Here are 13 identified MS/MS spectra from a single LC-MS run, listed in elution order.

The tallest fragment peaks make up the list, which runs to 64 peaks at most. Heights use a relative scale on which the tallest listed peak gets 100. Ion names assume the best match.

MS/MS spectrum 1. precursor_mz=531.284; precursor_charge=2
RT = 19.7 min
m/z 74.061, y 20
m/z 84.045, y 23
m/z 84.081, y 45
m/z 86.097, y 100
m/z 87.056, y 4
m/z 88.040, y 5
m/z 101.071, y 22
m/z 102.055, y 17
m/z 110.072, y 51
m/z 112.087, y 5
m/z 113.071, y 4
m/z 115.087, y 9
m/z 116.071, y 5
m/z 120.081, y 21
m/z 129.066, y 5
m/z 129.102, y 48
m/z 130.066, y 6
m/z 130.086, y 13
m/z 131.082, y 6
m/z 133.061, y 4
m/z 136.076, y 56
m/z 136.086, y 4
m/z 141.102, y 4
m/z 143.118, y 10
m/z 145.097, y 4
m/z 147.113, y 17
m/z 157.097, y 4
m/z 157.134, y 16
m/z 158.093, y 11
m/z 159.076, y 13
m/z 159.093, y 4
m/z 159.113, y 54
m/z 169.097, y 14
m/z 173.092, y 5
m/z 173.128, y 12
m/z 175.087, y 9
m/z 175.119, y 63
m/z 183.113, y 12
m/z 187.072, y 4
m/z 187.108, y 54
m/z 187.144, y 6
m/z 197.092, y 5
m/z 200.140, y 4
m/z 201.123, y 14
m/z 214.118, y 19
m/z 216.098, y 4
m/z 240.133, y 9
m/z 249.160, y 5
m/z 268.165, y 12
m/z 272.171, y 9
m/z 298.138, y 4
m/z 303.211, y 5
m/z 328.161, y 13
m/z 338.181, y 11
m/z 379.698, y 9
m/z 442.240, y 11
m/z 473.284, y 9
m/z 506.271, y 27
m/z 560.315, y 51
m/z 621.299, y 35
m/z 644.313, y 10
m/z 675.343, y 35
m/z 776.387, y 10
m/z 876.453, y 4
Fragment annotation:
mz,ion
175.12,y1 +R
473.28,y5
560.32,y6 +S
675.34,y7 +D
776.39,y8 +T
187.11,b2 +VS
158.09,y1-NH3
169.10,b2-H2O
268.17,b3-H2O
159.11,a2
216.10,internal SGA
74.06,imm(T)
86.10,imm(L/I)
88.04,imm(D)
112.09,imm(R-NH3)
Call: VSVTDSGAGLR, probability 99%
Molecular formula: C43H76N14O17
Residues the ladder does not order: V1-S2, G7-L10

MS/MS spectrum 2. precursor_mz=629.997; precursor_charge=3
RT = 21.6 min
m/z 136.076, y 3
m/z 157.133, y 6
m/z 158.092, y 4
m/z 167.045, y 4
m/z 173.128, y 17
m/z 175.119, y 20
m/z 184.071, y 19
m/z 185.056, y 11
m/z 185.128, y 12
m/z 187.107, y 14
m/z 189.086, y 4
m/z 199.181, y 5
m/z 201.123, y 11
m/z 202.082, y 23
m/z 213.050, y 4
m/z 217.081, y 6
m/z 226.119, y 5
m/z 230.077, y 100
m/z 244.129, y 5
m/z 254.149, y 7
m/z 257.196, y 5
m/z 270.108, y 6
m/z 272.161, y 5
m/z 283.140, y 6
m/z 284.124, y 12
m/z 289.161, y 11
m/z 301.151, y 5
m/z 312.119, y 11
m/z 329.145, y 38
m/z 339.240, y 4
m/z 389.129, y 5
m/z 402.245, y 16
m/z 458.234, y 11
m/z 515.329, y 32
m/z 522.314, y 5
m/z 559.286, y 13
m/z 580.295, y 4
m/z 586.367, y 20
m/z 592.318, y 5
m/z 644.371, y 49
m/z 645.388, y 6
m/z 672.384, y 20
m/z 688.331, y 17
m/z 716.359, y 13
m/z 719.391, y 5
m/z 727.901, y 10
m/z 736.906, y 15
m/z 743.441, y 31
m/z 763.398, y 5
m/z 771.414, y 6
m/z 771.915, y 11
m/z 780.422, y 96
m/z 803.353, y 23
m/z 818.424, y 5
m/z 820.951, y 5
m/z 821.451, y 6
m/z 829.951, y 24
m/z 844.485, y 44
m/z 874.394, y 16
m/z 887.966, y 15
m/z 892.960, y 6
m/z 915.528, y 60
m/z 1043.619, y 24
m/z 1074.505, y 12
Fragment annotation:
mz,ion
175.12,y1 +R
289.16,y2 +N
402.25,y3 +L
515.33,y4 +L
644.37,y5 +E
743.44,y6 +V
844.49,y7 +T
915.53,y8 +A
1043.62,y9 +K
522.31,y9^2
586.37,y10^2 +K
672.38,y12^2 +GD
736.91,y13^2 +E
780.42,y14^2 +S
829.95,y15^2 +V
230.08,b2 +ND
329.15,b3 +V
158.09,y1-NH3
727.90,y13-H2O^2
771.41,y14-H2O^2
771.92,y14-NH3^2
820.95,y15-H2O^2
821.45,y15-NH3^2
213.05,b2-NH3
312.12,b3-NH3
202.08,a2
301.15,a3
173.13,internal TV-CO
187.11,internal VS
189.09,internal SE-CO
201.12,internal TV
217.08,internal SE
244.13,internal DK
254.15,internal ATV-H2O
257.20,internal KK
272.16,internal ATV
389.13,internal SEGD
Call: NDVSEGDKKATVELLNR, probability 99%
Molecular formula: C78H134N24O30
Residues the ladder does not order: N1-D2, G6-D7

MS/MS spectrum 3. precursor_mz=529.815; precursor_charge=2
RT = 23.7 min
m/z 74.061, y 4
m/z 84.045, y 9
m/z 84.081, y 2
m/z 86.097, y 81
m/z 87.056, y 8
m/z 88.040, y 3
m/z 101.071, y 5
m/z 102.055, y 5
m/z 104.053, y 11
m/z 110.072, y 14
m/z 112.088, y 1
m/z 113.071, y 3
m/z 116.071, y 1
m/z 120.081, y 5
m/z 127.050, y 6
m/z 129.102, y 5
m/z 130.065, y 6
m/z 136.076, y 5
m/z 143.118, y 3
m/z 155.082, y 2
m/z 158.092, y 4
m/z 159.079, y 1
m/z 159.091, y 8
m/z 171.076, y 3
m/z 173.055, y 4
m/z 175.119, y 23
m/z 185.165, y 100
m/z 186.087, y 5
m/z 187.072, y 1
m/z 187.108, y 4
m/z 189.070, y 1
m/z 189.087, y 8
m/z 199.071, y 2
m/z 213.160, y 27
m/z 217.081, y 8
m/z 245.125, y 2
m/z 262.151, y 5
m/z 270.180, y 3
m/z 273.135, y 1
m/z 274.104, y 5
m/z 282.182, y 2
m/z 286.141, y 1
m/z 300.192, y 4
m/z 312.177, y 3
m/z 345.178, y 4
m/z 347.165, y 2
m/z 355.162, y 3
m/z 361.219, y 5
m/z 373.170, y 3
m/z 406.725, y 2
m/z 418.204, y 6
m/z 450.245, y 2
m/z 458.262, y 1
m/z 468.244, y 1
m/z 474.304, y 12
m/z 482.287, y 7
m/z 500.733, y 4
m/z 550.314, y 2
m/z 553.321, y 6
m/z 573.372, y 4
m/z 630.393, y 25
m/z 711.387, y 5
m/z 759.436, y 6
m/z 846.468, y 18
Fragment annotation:
mz,ion
175.12,y1 +R
262.15,y2 +S
361.22,y3 +V
474.30,y4 +L
573.37,y5 +V
630.39,y6 +G
759.44,y7 +E
846.47,y8 +S
213.16,b2 +LV
300.19,b3 +S
158.09,y1-NH3
245.13,y2-NH3
282.18,b3-H2O
468.24,b5-H2O
185.17,a2
187.07,internal EG
187.11,internal VS
189.09,internal SE-CO
199.07,internal SE-H2O
217.08,internal SE
270.18,internal GVL
274.10,internal SEG
286.14,internal EGV
373.17,internal VSEG
84.05,imm(E-H2O)
86.10,imm(L/I)
102.06,imm(E)
112.09,imm(R-NH3)
Call: LVSEGVLVSR, probability 99%
Molecular formula: C46H83N13O15
Residues the ladder does not order: L1-V2

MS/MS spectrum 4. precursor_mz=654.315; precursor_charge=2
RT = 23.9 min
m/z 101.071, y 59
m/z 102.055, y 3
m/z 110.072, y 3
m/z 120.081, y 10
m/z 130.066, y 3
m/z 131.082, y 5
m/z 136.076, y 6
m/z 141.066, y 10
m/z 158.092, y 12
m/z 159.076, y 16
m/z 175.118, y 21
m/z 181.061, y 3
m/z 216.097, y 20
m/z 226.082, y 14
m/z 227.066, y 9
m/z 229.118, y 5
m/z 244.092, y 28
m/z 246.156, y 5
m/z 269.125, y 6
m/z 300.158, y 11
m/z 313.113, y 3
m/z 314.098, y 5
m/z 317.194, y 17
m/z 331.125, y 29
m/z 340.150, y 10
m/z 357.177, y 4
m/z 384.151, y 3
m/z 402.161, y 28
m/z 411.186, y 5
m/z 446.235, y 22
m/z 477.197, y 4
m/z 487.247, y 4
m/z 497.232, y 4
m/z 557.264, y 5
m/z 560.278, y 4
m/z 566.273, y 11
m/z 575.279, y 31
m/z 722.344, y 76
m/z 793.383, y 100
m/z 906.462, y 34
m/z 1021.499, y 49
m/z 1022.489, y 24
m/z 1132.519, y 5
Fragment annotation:
mz,ion
175.12,y1 +R
246.16,y2 +A
317.19,y3 +A
446.24,y4 +E
575.28,y5 +E
722.34,y6 +F
793.38,y7 +A
906.46,y8 +L
1021.50,y9 +D
159.08,b2 +AS
402.16,b4 +QD
158.09,y1-NH3
557.26,y5-H2O
1132.52,y10-NH3
566.27,y10-H2O^2
141.07,b2-H2O
269.13,b3-H2O
384.15,b4-H2O
497.23,b5-H2O
131.08,a2
216.10,internal SQ
229.12,internal DL
244.09,internal QD
313.11,internal SQD-H2O
331.13,internal SQD
357.18,internal QDL
477.20,internal AFEE
101.07,imm(Q)
102.06,imm(E)
120.08,imm(F)
Call: ASQDLAFEEAAR, probability 99%
Molecular formula: C55H86N16O21
Residues the ladder does not order: A1-S2

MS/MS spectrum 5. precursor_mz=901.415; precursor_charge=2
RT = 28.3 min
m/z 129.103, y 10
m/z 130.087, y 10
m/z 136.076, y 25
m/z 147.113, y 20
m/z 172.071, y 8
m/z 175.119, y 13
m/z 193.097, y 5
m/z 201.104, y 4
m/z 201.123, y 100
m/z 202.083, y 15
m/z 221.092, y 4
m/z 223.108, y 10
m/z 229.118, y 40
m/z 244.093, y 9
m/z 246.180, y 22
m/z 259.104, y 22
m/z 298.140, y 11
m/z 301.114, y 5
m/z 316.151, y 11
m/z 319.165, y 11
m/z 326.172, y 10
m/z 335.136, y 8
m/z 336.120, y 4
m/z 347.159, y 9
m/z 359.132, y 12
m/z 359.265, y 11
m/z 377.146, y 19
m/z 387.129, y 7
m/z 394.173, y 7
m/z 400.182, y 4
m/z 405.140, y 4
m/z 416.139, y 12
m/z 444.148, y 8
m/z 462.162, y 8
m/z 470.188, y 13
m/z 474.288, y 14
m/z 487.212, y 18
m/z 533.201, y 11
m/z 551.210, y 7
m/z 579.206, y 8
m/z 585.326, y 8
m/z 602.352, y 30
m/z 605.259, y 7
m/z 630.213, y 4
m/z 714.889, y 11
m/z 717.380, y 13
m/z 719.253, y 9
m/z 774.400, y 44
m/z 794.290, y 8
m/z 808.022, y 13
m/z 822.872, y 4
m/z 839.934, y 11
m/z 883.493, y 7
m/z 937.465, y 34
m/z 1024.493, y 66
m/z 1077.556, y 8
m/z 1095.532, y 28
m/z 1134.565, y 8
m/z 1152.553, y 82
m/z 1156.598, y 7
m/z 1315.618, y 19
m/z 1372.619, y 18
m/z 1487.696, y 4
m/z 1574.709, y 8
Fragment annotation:
mz,ion
147.11,y1 +K
246.18,y2 +V
359.27,y3 +I
474.29,y4 +D
602.35,y5 +Q
717.38,y6 +D
774.40,y7 +G
937.47,y8 +Y
1024.49,y9 +S
1095.53,y10 +A
1152.55,y11 +G
1315.62,y12 +Y
229.12,b2 +DI
316.15,b3 +S
487.21,b5 +NG
129.10,y1-H2O
130.09,y1-NH3
585.33,y5-NH3
298.14,b3-H2O
470.19,b5-NH3
201.12,a2
172.07,internal NG
193.10,internal GY-CO
202.08,internal SN
221.09,internal GY
244.09,internal DQ
259.10,internal SNG
301.11,internal GDQ
335.14,internal NGY
336.12,internal YGD
416.14,internal GDQD
136.08,imm(Y)
Call: DISNGYGASYGDQDIVK, probability 99%
Molecular formula: C77H116N20O30
Residues the ladder does not order: D1-I2, N4-G5

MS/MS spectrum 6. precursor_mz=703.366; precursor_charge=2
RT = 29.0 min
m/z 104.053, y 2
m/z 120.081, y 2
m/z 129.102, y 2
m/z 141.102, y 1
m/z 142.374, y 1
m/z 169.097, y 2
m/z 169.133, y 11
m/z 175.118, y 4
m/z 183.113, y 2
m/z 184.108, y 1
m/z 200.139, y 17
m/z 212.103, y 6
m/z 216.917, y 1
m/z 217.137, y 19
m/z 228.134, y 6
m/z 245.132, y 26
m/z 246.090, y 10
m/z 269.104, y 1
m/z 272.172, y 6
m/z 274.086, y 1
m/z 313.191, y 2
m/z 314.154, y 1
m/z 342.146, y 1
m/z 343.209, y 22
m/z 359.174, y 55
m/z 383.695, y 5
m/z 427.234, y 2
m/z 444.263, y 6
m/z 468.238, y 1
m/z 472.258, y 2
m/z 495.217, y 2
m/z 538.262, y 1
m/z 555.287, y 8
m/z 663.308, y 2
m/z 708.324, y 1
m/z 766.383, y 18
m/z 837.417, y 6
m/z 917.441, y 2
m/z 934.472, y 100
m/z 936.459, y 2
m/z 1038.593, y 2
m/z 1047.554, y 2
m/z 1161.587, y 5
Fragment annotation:
mz,ion
175.12,y1 +R
272.17,y2 +P
343.21,y3 +A
555.29,y5 +PD
766.38,y7 +PN
383.70,y7^2
837.42,y8 +A
934.47,y9 +P
1047.55,y10 +L
245.13,b2 +LM
359.17,b3 +N
472.26,b4 +L
538.26,y5-NH3
917.44,y9-NH3
342.15,b3-NH3
217.14,a2
444.26,a4
141.10,internal PA-CO
169.10,internal PA
184.11,internal PN-CO
200.14,internal NL-CO
212.10,internal PN
228.13,internal NL
246.09,internal MN
495.22,internal PNPDA
104.05,imm(M)
Call: LMNLPAPNPDAPR, probability 99%
Molecular formula: C61H100N18O18S
Residues the ladder does not order: L1-M2, P7-N8, P9-D10

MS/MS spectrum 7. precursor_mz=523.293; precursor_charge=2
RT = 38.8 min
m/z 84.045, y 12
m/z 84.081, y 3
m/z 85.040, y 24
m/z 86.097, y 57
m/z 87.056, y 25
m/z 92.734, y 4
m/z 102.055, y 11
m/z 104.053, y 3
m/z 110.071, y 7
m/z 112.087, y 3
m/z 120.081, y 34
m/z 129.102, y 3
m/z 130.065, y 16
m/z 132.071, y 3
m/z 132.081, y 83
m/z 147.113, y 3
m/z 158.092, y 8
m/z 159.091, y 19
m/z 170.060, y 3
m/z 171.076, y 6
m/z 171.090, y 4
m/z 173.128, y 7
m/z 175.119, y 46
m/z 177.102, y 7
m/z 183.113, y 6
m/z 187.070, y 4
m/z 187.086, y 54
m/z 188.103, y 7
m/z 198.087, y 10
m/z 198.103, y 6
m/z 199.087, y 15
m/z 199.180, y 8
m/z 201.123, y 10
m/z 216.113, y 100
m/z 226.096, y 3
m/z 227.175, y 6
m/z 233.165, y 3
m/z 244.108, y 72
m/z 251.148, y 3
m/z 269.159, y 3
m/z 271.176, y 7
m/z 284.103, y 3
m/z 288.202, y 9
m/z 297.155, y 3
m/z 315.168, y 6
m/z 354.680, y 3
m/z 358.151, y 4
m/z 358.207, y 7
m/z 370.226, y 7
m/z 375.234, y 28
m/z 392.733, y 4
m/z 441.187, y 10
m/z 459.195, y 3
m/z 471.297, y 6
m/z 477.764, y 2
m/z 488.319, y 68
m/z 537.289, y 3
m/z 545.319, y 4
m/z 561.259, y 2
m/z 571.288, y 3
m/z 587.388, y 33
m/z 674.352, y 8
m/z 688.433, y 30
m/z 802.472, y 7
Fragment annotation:
mz,ion
175.12,y1 +R
288.20,y2 +L
375.23,y3 +S
488.32,y4 +L
587.39,y5 +V
688.43,y6 +T
802.47,y7 +N
244.11,b2 +GW
358.15,b3 +N
459.20,b4 +T
158.09,y1-NH3
271.18,y2-NH3
358.21,y3-NH3
471.30,y4-NH3
392.73,y7-H2O^2
226.10,b2-H2O
441.19,b4-H2O
216.11,a2
173.13,internal TV-CO
183.11,internal TV-H2O
201.12,internal TV
297.16,internal NTV-H2O
315.17,internal NTV
86.10,imm(L/I)
87.06,imm(N)
112.09,imm(R-NH3)
159.09,imm(W)
Call: GWNTVLSLR, probability 99%
Molecular formula: C47H76N14O13
Residues the ladder does not order: G1-W2

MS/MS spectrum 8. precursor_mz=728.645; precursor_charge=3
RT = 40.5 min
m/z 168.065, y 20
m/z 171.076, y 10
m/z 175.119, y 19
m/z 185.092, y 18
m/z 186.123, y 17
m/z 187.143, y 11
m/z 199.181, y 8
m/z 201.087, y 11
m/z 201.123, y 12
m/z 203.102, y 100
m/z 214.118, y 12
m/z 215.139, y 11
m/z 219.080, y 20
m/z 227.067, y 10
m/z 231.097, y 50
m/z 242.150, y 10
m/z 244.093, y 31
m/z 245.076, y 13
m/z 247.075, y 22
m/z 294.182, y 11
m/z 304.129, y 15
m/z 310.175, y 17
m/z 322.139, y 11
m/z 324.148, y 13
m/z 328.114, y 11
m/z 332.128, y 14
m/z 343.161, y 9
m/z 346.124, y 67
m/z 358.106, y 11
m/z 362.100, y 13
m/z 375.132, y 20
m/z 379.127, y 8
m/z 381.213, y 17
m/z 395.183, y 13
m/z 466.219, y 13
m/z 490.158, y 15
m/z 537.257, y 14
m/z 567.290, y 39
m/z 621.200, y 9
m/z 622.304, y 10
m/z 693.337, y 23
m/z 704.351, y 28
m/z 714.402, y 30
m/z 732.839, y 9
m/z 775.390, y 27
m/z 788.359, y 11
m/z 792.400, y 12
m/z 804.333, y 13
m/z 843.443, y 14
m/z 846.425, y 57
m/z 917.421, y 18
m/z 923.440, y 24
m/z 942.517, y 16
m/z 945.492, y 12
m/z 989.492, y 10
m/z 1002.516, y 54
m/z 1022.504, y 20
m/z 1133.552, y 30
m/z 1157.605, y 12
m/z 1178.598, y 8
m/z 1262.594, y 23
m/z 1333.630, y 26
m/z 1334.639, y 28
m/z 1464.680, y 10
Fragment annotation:
mz,ion
310.18,y2 +YK
381.21,y3 +A
567.29,y4 +W
704.35,y5 +H
775.39,y6 +A
846.43,y7 +A
945.49,y8 +V
1002.52,y9 +G
1133.55,y10 +M
1262.59,y11 +E
1333.63,y12 +A
1464.68,y13 +M
732.84,y13^2
231.10,b2 +TE
346.12,b3 +D
788.36,y14-NH3^2
328.11,b3-H2O
203.10,a2
201.09,internal AE
219.08,internal DM-CO
227.07,internal ED-H2O
242.15,internal VAA
244.09,internal DQ
245.08,internal ED
247.08,internal DM
324.15,internal HW
332.13,internal MAE
362.10,internal DMD
375.13,internal MDQ
395.18,internal AHW
466.22,internal AAHW
490.16,internal DMDQ
1334.64,y12 iso1
Call: TEDMDQMAEMGVAAHWAYK, probability 99%
Molecular formula: C93H138N24O31S3
Residues the ladder does not order: T1-E2, M4-Q6, Y18-K19

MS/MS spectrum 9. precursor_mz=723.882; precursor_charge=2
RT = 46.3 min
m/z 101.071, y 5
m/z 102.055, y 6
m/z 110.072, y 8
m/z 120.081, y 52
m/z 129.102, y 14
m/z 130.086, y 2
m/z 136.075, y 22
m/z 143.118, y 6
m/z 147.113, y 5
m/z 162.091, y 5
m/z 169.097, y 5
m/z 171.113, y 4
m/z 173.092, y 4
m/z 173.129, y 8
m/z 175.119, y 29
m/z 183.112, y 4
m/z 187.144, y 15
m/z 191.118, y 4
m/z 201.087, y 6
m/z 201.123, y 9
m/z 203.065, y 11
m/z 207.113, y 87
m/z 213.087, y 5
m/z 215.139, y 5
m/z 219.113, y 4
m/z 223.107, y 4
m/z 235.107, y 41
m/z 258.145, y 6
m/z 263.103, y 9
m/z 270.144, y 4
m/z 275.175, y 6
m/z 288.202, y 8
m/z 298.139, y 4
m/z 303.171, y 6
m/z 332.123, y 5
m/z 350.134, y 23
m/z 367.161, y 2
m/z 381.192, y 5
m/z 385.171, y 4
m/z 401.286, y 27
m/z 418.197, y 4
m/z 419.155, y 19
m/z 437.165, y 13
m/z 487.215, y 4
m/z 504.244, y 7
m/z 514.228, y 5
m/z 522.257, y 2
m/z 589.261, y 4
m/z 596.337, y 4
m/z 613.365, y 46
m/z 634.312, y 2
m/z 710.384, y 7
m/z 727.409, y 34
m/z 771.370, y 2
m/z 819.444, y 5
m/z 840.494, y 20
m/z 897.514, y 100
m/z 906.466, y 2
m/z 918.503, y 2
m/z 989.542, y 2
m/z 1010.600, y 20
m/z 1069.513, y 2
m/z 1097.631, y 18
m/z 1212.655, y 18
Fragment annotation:
mz,ion
175.12,y1 +R
288.20,y2 +L
401.29,y3 +I
613.37,y5 +PD
727.41,y6 +N
840.49,y7 +L
897.51,y8 +G
1010.60,y9 +L
1097.63,y10 +S
1212.66,y11 +D
235.11,b2 +SF
350.13,b3 +D
437.17,b4 +S
596.34,y5-NH3
710.38,y6-NH3
332.12,b3-H2O
419.16,b4-H2O
589.26,b6-H2O
207.11,a2
143.12,internal LG-CO
171.11,internal LG
173.13,internal SL-CO
183.11,internal SL-H2O
201.12,internal SL
203.07,internal DS
213.09,internal PD
258.15,internal SLG
263.10,internal FD
120.08,imm(F)
Call: SFDSLGLNPDILR, probability 99%
Molecular formula: C64H103N17O21
Residues the ladder does not order: S1-F2, P9-D10

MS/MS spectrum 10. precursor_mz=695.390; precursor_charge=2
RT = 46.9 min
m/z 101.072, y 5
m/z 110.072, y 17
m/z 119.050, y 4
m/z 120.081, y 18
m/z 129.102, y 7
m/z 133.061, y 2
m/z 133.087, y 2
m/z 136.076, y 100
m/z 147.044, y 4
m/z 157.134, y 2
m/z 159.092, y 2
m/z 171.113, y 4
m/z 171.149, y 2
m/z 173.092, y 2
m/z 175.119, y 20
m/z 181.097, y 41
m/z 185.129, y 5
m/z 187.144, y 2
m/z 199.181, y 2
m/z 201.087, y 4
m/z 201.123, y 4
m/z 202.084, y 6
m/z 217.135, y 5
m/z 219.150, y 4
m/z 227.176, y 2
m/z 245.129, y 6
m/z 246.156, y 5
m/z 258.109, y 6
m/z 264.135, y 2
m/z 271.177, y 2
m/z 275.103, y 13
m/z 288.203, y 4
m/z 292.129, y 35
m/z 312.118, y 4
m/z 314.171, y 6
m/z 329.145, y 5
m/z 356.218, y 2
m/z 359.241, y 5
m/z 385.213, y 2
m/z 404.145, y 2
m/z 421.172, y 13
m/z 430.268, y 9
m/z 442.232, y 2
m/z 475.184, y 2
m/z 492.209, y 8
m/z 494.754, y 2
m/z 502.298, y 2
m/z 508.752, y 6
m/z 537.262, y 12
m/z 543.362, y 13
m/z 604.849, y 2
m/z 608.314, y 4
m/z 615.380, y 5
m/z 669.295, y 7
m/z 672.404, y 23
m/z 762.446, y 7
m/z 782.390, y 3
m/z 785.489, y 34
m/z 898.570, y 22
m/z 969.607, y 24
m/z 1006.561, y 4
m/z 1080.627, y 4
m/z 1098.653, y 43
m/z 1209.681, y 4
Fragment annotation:
mz,ion
175.12,y1 +R
288.20,y2 +L
359.24,y3 +A
543.36,y5 +LA
672.40,y6 +E
785.49,y7 +I
898.57,y8 +L
969.61,y9 +A
1098.65,y10 +E
292.13,b2 +YQ
421.17,b3 +E
492.21,b4 +A
271.18,y2-NH3
1209.68,y11-NH3
604.85,y11-H2O^2
275.10,b2-NH3
404.15,b3-NH3
475.18,b4-NH3
264.14,a2
157.13,internal AL-CO
173.09,internal EA-CO
185.13,internal AL
199.18,internal LI-CO
201.09,internal EA
227.18,internal LI
258.11,internal QE
314.17,internal EAL
329.15,internal QEA
356.22,internal LIE
442.23,internal QEAL
101.07,imm(Q)
136.08,imm(Y)
Call: YQEALIELAALR, probability 99%
Molecular formula: C63H104N16O19
Residues the ladder does not order: Y1-Q2, L8-A9

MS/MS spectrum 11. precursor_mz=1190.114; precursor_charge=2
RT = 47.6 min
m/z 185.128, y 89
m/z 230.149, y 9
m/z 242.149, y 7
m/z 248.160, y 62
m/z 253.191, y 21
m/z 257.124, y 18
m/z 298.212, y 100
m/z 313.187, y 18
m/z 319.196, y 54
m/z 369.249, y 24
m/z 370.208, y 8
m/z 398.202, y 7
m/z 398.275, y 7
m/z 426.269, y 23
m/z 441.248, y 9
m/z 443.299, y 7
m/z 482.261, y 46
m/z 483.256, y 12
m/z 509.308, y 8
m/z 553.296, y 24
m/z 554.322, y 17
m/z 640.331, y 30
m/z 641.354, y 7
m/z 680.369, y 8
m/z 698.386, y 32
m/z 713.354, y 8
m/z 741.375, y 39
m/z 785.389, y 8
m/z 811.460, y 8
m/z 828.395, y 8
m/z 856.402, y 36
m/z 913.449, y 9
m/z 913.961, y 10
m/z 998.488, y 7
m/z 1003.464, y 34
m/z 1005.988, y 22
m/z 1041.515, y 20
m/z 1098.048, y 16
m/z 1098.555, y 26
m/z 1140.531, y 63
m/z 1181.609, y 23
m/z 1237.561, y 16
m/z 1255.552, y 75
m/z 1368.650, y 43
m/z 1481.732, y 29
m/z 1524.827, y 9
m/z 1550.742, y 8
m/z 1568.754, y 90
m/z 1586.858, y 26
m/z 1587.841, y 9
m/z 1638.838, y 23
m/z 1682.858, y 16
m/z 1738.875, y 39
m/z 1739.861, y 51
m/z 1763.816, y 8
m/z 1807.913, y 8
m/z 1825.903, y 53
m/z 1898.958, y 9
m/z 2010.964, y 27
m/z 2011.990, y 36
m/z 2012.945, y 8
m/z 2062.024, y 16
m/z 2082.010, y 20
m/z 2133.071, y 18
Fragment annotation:
mz,ion
248.16,y2 +TK
319.20,y3 +A
482.26,y4 +Y
553.30,y5 +A
640.33,y6 +S
741.38,y7 +T
856.40,y8 +D
1003.46,y9 +F
1140.53,y10 +H
1255.55,y11 +D
1368.65,y12 +I
1481.73,y13 +L
1568.75,y14 +S
1738.88,y16 +GI
1825.90,y17 +S
913.45,y17^2
2010.96,y19 +GQ
1005.99,y19^2
2082.01,y20 +A
1041.52,y20^2
1098.05,y21^2 +L
185.13,b2 +AL
298.21,b3 +L
369.25,b4 +A
426.27,b5 +G
554.32,b6 +Q
641.35,b7 +S
698.39,b8 +G
811.46,b9 +I
1638.84,b16
913.96,b18^2 +TS
230.15,y2-H2O
1237.56,y11-H2O
1550.74,y14-H2O
680.37,b8-H2O
398.28,a5
1181.61,precursor-NH3^2
242.15,internal LAG
257.12,internal AGQ
370.21,internal LAGQ
1098.56,y21^2 iso1
Call: ALLAGQSGISLIDHFDTSAYATK, probability 99%
Molecular formula: C106H167N27O35
Residues the ladder does not order: A1-L2, T22-K23

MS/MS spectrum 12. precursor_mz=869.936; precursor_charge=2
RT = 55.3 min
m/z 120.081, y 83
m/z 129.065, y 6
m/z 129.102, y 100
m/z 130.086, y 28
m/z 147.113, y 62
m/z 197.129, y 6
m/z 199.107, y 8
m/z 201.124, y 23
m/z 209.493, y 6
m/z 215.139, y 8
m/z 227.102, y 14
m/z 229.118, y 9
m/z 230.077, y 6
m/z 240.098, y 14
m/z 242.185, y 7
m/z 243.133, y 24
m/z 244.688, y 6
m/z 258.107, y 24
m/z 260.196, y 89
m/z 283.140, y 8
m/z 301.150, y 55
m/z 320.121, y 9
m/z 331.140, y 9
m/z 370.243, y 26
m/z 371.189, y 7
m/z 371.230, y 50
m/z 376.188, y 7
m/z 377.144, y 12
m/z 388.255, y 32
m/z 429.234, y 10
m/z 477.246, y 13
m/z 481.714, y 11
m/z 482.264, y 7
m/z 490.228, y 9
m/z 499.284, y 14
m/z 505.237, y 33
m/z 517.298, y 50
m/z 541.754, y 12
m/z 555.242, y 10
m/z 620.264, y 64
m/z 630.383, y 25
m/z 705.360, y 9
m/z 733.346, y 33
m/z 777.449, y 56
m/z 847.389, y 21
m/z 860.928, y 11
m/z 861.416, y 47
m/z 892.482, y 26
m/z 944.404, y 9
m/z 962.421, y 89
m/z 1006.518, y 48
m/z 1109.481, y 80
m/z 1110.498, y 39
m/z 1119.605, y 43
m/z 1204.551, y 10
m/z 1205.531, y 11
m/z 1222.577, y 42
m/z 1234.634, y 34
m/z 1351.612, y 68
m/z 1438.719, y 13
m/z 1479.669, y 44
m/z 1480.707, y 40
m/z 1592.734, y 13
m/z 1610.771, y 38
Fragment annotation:
mz,ion
147.11,y1 +K
260.20,y2 +L
388.26,y3 +Q
517.30,y4 +E
630.38,y5 +L
777.45,y6 +F
892.48,y7 +D
1006.52,y8 +N
1119.61,y9 +L
1234.63,y10 +D
1438.72,y12 +GF
1610.77,y14 +GD
301.15,b3 +KGD
505.24,b5 +GF
620.26,b6 +D
733.35,b7 +L
847.39,b8 +N
962.42,b9 +D
481.71,b9^2
1109.48,b10 +F
555.24,b10^2
1222.58,b11 +L
1351.61,b12 +E
1479.67,b13 +Q
1592.73,b14 +L
129.10,y1-H2O
130.09,y1-NH3
242.19,y2-H2O
370.24,y3-H2O
371.23,y3-NH3
499.28,y4-H2O
283.14,b3-H2O
944.40,b9-H2O
1204.55,b11-H2O
1205.53,b11-NH3
477.25,a5
705.36,a7
860.93,precursor-H2O^2
861.42,precursor-NH3^2
201.12,internal DL-CO
215.14,internal LE-CO
229.12,internal DL
230.08,internal ND
240.10,internal EQ-H2O
243.13,internal LE
258.11,internal EQ
320.12,internal DGF
371.19,internal LEQ
376.19,internal FDL
377.14,internal NDF
490.23,internal FDLN
120.08,imm(F)
Call: KGDGFDLNDFLEQLK, probability 99%
Molecular formula: C78H119N19O26
Residues the ladder does not order: G2-D3, G4-F5

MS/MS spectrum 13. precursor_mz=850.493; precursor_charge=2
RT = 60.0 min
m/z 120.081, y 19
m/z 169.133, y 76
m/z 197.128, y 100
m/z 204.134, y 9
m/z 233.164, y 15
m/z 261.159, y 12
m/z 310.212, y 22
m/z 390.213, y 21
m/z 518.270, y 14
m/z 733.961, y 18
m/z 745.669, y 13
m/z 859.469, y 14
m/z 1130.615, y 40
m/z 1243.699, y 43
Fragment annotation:
mz,ion
204.13,y2 +GK
390.21,y3 +W
518.27,y4 +Q
859.47,y7 +EVL
1130.62,y10 +SAL
1243.70,y11 +L
261.16,b2 +LF
233.16,a2
169.13,internal PV-CO
197.13,internal PV
310.21,internal PVL
120.08,imm(F)
Call: LFPVLSALEVLQWGK, probability 99%
Molecular formula: C83H130N18O20
Residues the ladder does not order: L1-F2, P3-V4, S6-L8, E9-L11, G14-K15

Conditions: Origin (species): Salmonella enterica subsp. enterica serovar Cerro. The proteins were cleaved with trypsin. Note that the instrument was Q Exactive.